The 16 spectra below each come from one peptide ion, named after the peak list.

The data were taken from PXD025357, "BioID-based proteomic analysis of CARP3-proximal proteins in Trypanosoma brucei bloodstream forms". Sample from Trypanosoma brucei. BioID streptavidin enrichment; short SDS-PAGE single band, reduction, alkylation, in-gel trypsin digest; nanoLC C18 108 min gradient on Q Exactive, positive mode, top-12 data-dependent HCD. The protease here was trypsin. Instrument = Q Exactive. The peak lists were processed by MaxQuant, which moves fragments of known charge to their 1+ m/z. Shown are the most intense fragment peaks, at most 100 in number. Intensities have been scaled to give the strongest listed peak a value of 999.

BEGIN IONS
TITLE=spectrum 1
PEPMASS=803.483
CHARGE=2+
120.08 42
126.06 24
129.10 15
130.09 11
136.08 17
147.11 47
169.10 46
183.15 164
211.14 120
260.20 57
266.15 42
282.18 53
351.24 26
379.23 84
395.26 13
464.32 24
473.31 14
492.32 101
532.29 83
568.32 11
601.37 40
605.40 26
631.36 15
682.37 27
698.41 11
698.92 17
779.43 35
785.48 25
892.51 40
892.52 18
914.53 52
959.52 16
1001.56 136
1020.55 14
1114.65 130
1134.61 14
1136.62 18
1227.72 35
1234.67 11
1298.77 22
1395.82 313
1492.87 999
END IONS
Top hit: IPPALLSEAIQNVLK
Assignment confidence: firm
Chemical formula: C74H128N18O21 | Calculated monoisotopic mass: 1604.9501 Da | Intensity explained: 86% | Backbone bonds with an ion: 13 of 14 | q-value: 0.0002 | Organism: Trypanosoma brucei
Ion assignments: y1-H2O 129.10 | y1-NH3 130.09 | y1 147.11 | int PA 169.10 | a2 183.15 | b2 211.14 | y2 260.20 | int PPA 266.15 | int PAL 282.18 | a4 351.24 | b4 379.23 | int PALL 395.26 | a5 464.32 | y4 473.31 | b5 492.32 | y5 601.37 | b6 605.40 | y13++ 698.41 | y7 785.48 | b9 892.52 | y8 914.53 | y9 1001.56 | y10 1114.65 | y12 1298.77 | y13 1395.82 | y14 1492.87

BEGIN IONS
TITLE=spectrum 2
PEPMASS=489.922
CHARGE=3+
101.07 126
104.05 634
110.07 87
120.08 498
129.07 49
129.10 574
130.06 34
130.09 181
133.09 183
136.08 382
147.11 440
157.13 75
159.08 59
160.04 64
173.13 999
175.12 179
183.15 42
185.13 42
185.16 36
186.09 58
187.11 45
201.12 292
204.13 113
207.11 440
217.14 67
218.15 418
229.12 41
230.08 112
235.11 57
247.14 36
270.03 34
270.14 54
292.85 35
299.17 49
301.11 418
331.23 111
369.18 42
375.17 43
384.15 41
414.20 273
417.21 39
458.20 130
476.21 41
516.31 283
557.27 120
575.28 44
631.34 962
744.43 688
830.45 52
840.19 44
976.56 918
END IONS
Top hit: TVSFTGMIDNAIAK
Assignment confidence: firm
Chemical formula: C64H106N16O21S | Calculated monoisotopic mass: 1466.7439 Da | Intensity explained: 73% | Backbone bonds with an ion: 7 of 13 | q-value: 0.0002
Ion assignments: M immonium 104.05 | F immonium 120.08 | y1-H2O 129.10 | y1-NH3 130.09 | y1 147.11 | int AI-CO 157.13 | int TG 159.08 | a2 173.13 | int AI 185.13 | int NA 186.09 | int VS 187.11 | b2 201.12 | int SF-CO 207.11 | y2 218.15 | int ID 229.12 | int DN 230.08 | int SF 235.11 | b3-H2O 270.14 | int NAI 299.17 | int DNA 301.11 | y3 331.23 | int IDNA 414.20 | b4-H2O 417.21 | y5 516.31 | b6-H2O 575.28 | y6 631.34 | y7 744.43

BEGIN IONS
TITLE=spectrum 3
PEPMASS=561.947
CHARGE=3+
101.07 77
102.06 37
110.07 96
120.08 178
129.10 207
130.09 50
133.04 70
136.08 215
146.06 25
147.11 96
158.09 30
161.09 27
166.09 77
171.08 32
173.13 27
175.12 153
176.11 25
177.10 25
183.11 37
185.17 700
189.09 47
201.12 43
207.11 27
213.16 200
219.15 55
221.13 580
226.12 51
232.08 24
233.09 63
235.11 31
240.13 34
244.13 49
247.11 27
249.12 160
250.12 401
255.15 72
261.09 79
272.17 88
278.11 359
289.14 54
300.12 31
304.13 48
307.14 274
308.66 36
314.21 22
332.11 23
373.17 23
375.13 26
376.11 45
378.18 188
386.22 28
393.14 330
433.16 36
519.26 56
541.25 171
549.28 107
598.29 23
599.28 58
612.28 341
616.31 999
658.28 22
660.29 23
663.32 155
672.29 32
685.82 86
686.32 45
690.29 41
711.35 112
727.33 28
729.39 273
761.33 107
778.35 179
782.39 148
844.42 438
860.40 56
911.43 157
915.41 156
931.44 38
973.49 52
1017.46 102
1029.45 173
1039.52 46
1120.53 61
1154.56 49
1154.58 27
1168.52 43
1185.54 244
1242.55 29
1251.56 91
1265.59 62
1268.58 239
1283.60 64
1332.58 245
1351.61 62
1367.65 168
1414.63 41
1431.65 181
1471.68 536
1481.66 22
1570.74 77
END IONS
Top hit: LVTSEDKEAVAYAC[Carbamidomethyl]K
Assignment confidence: firm
Chemical formula: C72H118N18O26S | Calculated monoisotopic mass: 1682.8185 Da | Intensity explained: 34% | Backbone bonds with an ion: 14 of 14 | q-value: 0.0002 | Organism: Trypanosoma brucei
Ion assignments: E immonium 102.06 | y1-H2O 129.10 | y1-NH3 130.09 | C(cam) immonium 133.04 | Y immonium 136.08 | y1 147.11 | a2 185.17 | b2 213.16 | y2-H2O 289.14 | y2 307.14 | b3 314.21 | int SED 332.11 | int EDK 373.17 | y3 378.18 | int TSED 433.16 | y4 541.25 | y5 612.28 | y12++ 685.82 | y6 711.35 | y13-H2O++ 727.33 | y7 782.39 | y8 911.43 | b9 973.49 | y9 1039.52 | y10 1154.56 | y11-H2O 1265.59 | y11 1283.60 | y13 1471.68 | y14 1570.74

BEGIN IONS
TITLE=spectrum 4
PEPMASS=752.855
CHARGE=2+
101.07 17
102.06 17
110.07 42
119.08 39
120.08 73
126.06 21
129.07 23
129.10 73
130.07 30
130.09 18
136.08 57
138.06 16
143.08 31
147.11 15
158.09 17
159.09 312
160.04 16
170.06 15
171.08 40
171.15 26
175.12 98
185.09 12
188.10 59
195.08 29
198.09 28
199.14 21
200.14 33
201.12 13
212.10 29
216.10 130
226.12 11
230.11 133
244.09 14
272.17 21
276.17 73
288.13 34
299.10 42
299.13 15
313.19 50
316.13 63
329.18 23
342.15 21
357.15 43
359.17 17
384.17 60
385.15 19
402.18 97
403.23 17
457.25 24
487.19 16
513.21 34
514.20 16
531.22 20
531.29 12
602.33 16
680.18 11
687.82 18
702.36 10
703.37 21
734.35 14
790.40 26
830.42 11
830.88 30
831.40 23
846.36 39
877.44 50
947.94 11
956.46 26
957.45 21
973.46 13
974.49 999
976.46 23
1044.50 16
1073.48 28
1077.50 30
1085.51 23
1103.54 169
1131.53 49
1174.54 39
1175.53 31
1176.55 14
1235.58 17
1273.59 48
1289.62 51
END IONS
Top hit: NTWEPSSTAQLDR
Assignment confidence: firm
Chemical formula: C63H97N19O24 | Calculated monoisotopic mass: 1503.6954 Da | Intensity explained: 59% | Backbone bonds with an ion: 10 of 12 | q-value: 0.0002 | Organism: Trypanosoma brucei
Ion assignments: Q immonium 101.07 | E immonium 102.06 | y1-NH3 158.09 | W immonium 159.09 | y1 175.12 | int PS 185.09 | a2 188.10 | b2-H2O 198.09 | b2 216.10 | int TW 288.13 | int AQL 313.19 | int WE 316.13 | b3-H2O 384.17 | b3-NH3 385.15 | b3 402.18 | y3 403.23 | b4-H2O 513.21 | b4 531.22 | y4 531.29 | y5 602.33 | y6 703.37 | y7 790.40 | y8 877.44 | y9 974.49 | y10 1103.54 | y11 1289.62

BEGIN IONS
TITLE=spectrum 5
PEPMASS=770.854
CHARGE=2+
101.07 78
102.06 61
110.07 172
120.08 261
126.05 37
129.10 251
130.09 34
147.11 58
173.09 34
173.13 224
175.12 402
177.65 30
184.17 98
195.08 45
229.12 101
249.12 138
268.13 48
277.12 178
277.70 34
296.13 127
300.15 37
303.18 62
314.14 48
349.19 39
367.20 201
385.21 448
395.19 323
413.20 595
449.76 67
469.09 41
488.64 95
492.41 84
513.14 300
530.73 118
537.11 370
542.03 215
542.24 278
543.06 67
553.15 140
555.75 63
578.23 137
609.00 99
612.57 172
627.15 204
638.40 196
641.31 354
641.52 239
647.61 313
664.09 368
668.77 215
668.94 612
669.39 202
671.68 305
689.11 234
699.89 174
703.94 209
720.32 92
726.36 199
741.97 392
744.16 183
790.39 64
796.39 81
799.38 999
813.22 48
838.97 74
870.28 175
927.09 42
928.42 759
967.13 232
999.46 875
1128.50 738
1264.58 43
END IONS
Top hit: [Gln->pyro-Glu]-QTTVEAEGTSGNAHR
Assignment confidence: firm
Chemical formula: C61H97N21O26 | Calculated monoisotopic mass: 1539.6914 Da | Intensity explained: 43% | Backbone bonds with an ion: 7 of 14 | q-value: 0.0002 | Organism: Trypanosoma brucei
Ion assignments: Q immonium 101.07 | E immonium 102.06 | H immonium 110.07 | y1 175.12 | b2-H2O 195.08 | b3-H2O 296.13 | int VEA 300.15 | b3 314.14 | a4 385.21 | b4-H2O 395.19 | b4 413.20 | b5 542.24 | y11-H2O++ 555.75 | y6 641.31 | y8 799.38 | y9 928.42 | y10 999.46 | y11 1128.50

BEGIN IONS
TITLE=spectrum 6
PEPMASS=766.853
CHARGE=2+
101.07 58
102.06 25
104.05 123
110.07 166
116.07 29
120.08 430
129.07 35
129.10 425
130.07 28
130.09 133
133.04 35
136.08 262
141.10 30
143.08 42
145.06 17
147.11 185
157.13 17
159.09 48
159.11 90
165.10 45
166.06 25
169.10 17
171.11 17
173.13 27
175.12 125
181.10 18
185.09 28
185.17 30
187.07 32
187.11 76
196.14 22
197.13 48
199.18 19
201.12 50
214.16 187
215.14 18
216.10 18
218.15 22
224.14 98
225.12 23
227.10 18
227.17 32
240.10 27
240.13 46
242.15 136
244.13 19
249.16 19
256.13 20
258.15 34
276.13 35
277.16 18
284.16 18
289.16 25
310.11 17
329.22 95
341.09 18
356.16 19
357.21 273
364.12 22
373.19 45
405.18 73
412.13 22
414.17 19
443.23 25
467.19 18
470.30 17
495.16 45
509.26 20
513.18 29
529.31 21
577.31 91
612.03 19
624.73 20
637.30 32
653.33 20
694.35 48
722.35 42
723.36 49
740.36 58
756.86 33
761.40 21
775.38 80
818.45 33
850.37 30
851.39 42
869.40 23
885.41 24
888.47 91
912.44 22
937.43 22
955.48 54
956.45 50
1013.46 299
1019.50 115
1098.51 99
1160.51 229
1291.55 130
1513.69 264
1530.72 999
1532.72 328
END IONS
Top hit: QLMFGSESGSGYAAK
Assignment confidence: firm
Chemical formula: C66H101N17O23S | Calculated monoisotopic mass: 1531.6977 Da | Intensity explained: 44% | Backbone bonds with an ion: 8 of 14 | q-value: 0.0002 | Organism: Trypanosoma brucei
Ion assignments: a1 101.07 | E immonium 102.06 | M immonium 104.05 | F immonium 120.08 | y1-H2O 129.10 | y1-NH3 130.09 | Y immonium 136.08 | y1 147.11 | y2-NH3 201.12 | a2 214.16 | y2 218.15 | b2-H2O 224.14 | b2-NH3 225.12 | b2 242.15 | b3-NH3 356.16 | b3 373.19 | y7 653.33 | y8-H2O 722.35 | y8 740.36 | y9-H2O 851.39 | y9 869.40 | y11 1013.46 | y12 1160.51 | y13 1291.55 | prec 1532.72

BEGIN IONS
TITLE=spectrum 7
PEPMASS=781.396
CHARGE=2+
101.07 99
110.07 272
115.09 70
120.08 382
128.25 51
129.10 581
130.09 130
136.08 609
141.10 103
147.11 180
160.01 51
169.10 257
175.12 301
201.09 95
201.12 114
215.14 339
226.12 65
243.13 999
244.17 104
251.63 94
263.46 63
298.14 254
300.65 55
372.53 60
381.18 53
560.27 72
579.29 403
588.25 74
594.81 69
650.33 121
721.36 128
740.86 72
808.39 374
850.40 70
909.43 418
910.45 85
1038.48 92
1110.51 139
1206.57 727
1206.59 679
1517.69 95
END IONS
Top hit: LELPAETSAAPYGSR
Assignment confidence: firm
Chemical formula: C68H108N18O24 | Calculated monoisotopic mass: 1560.7784 Da | Intensity explained: 58% | Backbone bonds with an ion: 9 of 14 | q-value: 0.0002 | Organism: Trypanosoma brucei
Ion assignments: Y immonium 136.08 | int PA-CO 141.10 | int PA 169.10 | y1 175.12 | int AE 201.09 | a2 215.14 | b2 243.13 | int PAE 298.14 | y5 579.29 | y6 650.33 | y7 721.36 | y8 808.39 | y9 909.43 | y10 1038.48 | y12 1206.57

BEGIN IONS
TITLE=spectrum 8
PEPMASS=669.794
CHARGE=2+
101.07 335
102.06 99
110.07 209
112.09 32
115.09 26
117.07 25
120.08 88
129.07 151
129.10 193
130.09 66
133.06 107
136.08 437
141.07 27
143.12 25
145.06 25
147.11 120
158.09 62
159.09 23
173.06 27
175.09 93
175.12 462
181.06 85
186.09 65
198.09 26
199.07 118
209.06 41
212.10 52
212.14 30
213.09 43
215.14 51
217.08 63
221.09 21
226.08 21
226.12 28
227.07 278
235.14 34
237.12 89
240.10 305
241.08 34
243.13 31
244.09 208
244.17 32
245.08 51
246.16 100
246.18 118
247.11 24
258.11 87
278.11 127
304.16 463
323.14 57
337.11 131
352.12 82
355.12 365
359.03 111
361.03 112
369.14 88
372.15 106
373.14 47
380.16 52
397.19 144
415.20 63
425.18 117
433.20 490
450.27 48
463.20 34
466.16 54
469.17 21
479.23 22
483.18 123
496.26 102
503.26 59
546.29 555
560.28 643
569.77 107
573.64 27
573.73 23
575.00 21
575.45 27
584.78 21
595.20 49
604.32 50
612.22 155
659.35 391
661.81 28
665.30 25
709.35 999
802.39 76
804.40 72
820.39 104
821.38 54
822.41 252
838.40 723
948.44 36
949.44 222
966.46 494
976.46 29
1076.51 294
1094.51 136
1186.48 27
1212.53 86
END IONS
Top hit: EDQQEYLEER
Assignment confidence: firm
Chemical formula: C55H83N15O24 | Calculated monoisotopic mass: 1337.5735 Da | Intensity explained: 59% | Backbone bonds with an ion: 8 of 9 | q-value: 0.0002 | Organism: Trypanosoma brucei
Ion assignments: Q immonium 101.07 | a1 102.06 | R-NH3 immonium 112.09 | Y immonium 136.08 | y1-NH3 158.09 | y1 175.12 | int LE-CO 215.14 | a2 217.08 | b2-H2O 227.07 | int QE-H2O 240.10 | int LE 243.13 | int DQ 244.09 | b2 245.08 | int QE 258.11 | y2 304.16 | b3-H2O 355.12 | int DQQ 372.15 | b3 373.14 | y3-H2O 415.20 | y3 433.20 | b4-H2O 483.18 | y4 546.29 | b5-H2O 612.22 | y5 709.35 | y6-H2O 820.39 | y6 838.40 | y7-H2O 948.44 | y7-NH3 949.44 | y7 966.46 | y8-H2O 1076.51 | y8 1094.51

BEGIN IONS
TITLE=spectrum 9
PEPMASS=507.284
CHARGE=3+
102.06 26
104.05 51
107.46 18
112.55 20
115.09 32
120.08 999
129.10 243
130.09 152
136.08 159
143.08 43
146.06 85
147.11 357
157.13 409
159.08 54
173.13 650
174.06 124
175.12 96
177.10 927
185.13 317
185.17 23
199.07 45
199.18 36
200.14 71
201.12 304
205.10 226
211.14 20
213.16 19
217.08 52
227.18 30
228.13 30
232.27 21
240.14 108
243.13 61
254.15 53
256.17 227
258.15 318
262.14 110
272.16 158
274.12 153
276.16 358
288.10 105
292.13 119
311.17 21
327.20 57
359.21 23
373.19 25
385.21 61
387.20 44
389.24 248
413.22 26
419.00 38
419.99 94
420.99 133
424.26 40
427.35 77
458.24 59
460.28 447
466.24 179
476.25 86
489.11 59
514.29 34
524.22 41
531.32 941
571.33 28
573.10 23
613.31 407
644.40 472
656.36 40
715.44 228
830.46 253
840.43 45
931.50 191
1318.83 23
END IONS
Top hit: GFSLALTDALAAIEK
Assignment confidence: firm
Chemical formula: C69H114N16O22 | Calculated monoisotopic mass: 1518.8294 Da | Intensity explained: 79% | Backbone bonds with an ion: 12 of 14 | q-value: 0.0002 | Organism: Trypanosoma brucei
Ion assignments: E immonium 102.06 | int AA-CO 115.09 | F immonium 120.08 | y1-H2O 129.10 | y1-NH3 130.09 | int AA 143.08 | y1 147.11 | int LA-CO 157.13 | int SL-CO 173.13 | a2 177.10 | int LA 185.13 | int TD-H2O 199.07 | int SL 201.12 | b2 205.10 | int TD 217.08 | int IE 243.13 | int SLA-H2O 254.15 | int ALA 256.17 | y2-H2O 258.15 | int SLA 272.16 | b3-H2O 274.12 | y2 276.16 | b3 292.13 | int ALAA 327.20 | int AAIE 385.21 | b4-H2O 387.20 | y3 389.24 | b5-H2O 458.24 | y4 460.28 | b5 476.25 | y5-NH3 514.29 | y5 531.32 | b6-H2O 571.33 | y6 644.40 | y7 715.44 | y8 830.46 | y9 931.50

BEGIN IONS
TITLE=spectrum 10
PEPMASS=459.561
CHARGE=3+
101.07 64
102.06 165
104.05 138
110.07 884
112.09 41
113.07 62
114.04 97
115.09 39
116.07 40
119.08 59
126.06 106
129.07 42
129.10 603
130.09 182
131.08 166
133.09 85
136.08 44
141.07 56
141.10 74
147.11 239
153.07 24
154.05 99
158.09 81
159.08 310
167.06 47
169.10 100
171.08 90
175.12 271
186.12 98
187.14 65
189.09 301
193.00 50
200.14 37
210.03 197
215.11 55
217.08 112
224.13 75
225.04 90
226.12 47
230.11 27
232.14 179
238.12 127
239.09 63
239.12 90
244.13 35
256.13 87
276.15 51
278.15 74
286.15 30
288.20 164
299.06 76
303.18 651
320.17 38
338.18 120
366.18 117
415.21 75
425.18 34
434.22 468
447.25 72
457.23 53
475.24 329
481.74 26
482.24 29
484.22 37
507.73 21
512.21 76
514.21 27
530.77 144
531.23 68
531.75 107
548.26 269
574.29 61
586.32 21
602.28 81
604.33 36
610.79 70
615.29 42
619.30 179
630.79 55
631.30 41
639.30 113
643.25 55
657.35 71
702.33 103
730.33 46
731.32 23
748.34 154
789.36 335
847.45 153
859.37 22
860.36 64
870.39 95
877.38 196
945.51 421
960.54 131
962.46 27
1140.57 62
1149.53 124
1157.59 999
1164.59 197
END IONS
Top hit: HTVHISSAEHMK
Assignment confidence: firm
Chemical formula: C58H93N19O18S | Calculated monoisotopic mass: 1375.6667 Da | Intensity explained: 29% | Backbone bonds with an ion: 9 of 11 | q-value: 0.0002 | Organism: Trypanosoma brucei
Ion assignments: E immonium 102.06 | M immonium 104.05 | H immonium 110.07 | y1-H2O 129.10 | y1-NH3 130.09 | y1 147.11 | b4++ 238.12 | b2 239.12 | y2 278.15 | b3-H2O 320.17 | b3 338.18 | y3 415.21 | int SAEH 425.18 | a4 447.25 | b4-H2O 457.23 | b4 475.24 | b9++ 481.74 | b9++ iso1 482.24 | y5 615.29 | b6-H2O 657.35 | y6 702.33 | y7 789.36 | b9 962.46

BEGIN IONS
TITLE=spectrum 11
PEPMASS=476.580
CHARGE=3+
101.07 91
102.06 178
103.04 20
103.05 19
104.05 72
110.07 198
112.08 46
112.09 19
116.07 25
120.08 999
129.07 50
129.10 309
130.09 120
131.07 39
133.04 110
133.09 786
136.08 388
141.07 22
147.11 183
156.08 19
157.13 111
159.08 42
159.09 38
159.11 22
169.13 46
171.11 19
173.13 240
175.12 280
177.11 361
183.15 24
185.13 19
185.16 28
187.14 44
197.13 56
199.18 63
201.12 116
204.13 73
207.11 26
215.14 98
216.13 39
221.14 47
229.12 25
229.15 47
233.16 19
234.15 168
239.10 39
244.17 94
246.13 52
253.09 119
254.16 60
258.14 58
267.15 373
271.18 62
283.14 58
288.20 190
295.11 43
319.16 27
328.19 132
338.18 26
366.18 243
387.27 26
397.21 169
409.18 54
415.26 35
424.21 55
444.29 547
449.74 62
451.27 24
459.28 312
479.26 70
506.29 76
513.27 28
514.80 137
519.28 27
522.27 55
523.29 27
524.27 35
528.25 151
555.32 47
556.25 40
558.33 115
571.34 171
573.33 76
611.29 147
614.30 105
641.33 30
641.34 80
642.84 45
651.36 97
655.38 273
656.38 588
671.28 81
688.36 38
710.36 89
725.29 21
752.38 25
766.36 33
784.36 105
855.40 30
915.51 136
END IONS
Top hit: LDHIFNDEGVLR
Assignment confidence: firm
Chemical formula: C63H98N18O20 | Calculated monoisotopic mass: 1426.7205 Da | Intensity explained: 28% | Backbone bonds with an ion: 9 of 11 | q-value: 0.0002 | Organism: Trypanosoma brucei
Ion assignments: E immonium 102.06 | H immonium 110.07 | R-NH3 immonium 112.09 | F immonium 120.08 | y1 175.12 | a2 201.12 | b2 229.12 | y2-NH3 271.18 | y2 288.20 | a3 338.18 | b3 366.18 | y3 387.27 | y4 444.29 | a4 451.27 | b4 479.26 | y5-H2O 555.32 | y5 573.33 | y6 688.36 | b7 855.40

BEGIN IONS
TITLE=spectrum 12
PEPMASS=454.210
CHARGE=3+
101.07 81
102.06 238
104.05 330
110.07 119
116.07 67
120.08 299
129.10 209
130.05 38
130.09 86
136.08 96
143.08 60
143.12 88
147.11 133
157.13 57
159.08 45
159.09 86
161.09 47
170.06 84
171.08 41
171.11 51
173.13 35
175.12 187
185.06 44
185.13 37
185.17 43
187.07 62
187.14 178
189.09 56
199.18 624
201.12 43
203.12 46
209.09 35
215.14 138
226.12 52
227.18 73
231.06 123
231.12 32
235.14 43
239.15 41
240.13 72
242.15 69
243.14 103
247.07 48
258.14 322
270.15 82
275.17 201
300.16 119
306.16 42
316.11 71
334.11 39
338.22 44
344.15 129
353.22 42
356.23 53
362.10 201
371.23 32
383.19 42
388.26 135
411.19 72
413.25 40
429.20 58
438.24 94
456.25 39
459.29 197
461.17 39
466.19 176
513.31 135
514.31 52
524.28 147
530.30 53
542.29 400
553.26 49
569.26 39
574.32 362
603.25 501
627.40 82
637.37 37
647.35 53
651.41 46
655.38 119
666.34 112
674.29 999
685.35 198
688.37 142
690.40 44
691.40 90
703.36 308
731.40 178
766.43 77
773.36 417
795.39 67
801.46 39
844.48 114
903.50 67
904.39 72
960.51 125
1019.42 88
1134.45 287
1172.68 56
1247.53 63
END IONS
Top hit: LIDDMVAHC[Carbamidomethyl]MR
Assignment confidence: firm
Chemical formula: C55H93N17O17S3 | Calculated monoisotopic mass: 1359.6097 Da | Intensity explained: 35% | Backbone bonds with an ion: 10 of 10 | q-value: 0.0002 | Organism: Trypanosoma brucei
Ion assignments: M immonium 104.05 | H immonium 110.07 | y1 175.12 | a2 199.18 | b2 227.18 | y2 306.16 | int IDD 344.15 | int DDM 362.10 | int DDMV 461.17 | y3 466.19 | y4 603.25 | y5 674.29 | y6 773.36 | y7 904.39 | y8 1019.42 | y9 1134.45 | y10 1247.53

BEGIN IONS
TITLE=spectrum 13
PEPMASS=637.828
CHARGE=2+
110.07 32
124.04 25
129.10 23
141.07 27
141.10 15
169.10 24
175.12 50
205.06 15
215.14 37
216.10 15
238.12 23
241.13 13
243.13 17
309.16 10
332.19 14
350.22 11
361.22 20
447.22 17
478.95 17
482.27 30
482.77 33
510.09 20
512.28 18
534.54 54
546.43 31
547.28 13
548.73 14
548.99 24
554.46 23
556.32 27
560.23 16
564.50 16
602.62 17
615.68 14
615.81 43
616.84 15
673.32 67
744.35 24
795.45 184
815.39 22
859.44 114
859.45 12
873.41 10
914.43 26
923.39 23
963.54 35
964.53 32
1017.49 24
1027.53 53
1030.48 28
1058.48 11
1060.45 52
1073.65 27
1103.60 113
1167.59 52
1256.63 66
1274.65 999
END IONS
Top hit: TRNNEIGEVSR
Assignment confidence: good
Chemical formula: C50H87N19O20 | Calculated monoisotopic mass: 1273.6375 Da | Intensity explained: 41% | Backbone bonds with an ion: 4 of 10 | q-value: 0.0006 | Organism: Trypanosoma brucei
Ion assignments: y1 175.12 | b2-NH3 241.13 | y3 361.22 | y5 547.28 | b8 914.43 | y9 1017.49 | prec 1274.65

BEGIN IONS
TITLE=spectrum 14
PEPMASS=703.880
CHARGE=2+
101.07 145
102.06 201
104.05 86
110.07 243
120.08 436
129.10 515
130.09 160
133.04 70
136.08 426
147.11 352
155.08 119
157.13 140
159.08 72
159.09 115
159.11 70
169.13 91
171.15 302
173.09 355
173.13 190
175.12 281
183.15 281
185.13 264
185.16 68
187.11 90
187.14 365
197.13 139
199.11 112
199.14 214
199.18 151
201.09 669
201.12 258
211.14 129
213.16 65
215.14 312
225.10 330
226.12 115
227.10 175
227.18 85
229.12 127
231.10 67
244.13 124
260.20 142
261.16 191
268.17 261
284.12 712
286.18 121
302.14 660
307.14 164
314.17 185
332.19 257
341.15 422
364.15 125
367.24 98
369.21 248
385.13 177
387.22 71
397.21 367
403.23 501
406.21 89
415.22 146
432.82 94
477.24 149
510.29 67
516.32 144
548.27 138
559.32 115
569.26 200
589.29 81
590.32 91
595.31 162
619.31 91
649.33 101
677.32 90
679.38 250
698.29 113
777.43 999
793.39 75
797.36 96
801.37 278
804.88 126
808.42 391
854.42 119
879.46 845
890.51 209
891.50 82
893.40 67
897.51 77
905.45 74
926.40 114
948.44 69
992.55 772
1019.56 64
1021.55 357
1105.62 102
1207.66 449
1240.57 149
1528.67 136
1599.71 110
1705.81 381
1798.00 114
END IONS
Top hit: AETILAEYIAANK
Assignment confidence: firm
Chemical formula: C63H103N15O21 | Calculated monoisotopic mass: 1405.7453 Da | Intensity explained: 40% | Backbone bonds with an ion: 11 of 12 | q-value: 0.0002 | Organism: Trypanosoma brucei
Ion assignments: E immonium 102.06 | y1-H2O 129.10 | y1-NH3 130.09 | Y immonium 136.08 | y1 147.11 | a2 173.09 | b2 201.09 | y2-NH3 244.13 | y2 261.16 | b3-H2O 284.12 | b3 302.14 | int LAE 314.17 | y3 332.19 | int AEY 364.15 | b4-H2O 397.21 | y4 403.23 | b4 415.22 | int LAEY 477.24 | b5-H2O 510.29 | y5 516.32 | y6 679.38 | y7 808.42 | y8 879.46 | y9 992.55 | y10 1105.62

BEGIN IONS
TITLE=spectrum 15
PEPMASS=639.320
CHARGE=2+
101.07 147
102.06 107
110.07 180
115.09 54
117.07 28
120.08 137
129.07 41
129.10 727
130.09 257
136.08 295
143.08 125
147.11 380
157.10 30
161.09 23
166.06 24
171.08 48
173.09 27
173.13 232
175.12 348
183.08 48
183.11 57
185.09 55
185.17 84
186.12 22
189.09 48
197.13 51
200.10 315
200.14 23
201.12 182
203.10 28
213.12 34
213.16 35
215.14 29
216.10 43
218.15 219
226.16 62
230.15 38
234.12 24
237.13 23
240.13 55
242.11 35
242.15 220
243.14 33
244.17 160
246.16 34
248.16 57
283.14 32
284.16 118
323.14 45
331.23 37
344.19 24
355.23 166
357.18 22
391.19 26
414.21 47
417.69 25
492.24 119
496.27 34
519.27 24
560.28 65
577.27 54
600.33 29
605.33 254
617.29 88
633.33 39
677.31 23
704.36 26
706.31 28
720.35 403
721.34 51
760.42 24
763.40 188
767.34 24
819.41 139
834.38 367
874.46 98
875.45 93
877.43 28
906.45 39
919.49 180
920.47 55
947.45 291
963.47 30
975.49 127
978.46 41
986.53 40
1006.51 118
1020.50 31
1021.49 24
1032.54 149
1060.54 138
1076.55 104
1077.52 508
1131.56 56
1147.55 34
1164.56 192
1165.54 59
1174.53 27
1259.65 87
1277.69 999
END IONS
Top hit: LSGGGSVDITTDR
Assignment confidence: firm
Chemical formula: C51H88N16O22 | Calculated monoisotopic mass: 1276.6259 Da | Intensity explained: 24% | Backbone bonds with an ion: 11 of 12 | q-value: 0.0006 | Organism: Trypanosoma brucei
Ion assignments: a2 173.13 | y1 175.12 | b2-H2O 183.11 | b2 201.12 | a3 230.15 | b3-H2O 240.13 | y3 391.19 | y4 492.24 | y5 605.33 | y6 720.35 | y7 819.41 | y8 906.45 | y9 963.47 | y10 1020.50 | y11 1077.52 | y12 1164.56

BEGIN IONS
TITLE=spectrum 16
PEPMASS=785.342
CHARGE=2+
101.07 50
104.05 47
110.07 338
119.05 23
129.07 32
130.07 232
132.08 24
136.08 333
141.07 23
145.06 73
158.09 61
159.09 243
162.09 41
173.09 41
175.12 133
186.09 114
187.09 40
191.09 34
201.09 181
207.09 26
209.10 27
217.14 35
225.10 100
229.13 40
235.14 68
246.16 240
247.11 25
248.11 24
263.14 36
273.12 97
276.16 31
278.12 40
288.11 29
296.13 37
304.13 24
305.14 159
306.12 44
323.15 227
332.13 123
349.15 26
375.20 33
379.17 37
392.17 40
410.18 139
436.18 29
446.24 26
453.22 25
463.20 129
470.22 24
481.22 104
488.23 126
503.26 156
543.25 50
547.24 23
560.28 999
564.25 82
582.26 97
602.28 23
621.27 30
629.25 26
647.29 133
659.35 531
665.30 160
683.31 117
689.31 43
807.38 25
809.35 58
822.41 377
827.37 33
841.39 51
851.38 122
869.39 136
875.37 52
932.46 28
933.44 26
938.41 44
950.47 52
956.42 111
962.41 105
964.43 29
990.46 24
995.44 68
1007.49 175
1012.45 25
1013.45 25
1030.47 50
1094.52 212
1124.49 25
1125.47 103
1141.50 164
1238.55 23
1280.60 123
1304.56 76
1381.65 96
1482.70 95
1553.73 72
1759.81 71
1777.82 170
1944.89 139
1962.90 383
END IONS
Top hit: AEMLYSGESNPDEK
Assignment confidence: good
Chemical formula: C65H100N16O27S | Calculated monoisotopic mass: 1568.6665 Da | Intensity explained: 13% | Backbone bonds with an ion: 9 of 13 | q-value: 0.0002 | Organism: Trypanosoma brucei
Ion assignments: M immonium 104.05 | Y immonium 136.08 | a2 173.09 | b2 201.09 | y2 276.16 | a3 304.13 | b3 332.13 | y4-H2O 470.22 | y4 488.23 | y5 602.28 | y6 689.31 | y8 875.37 | y9 962.41 | y10 1125.47 | y11 1238.55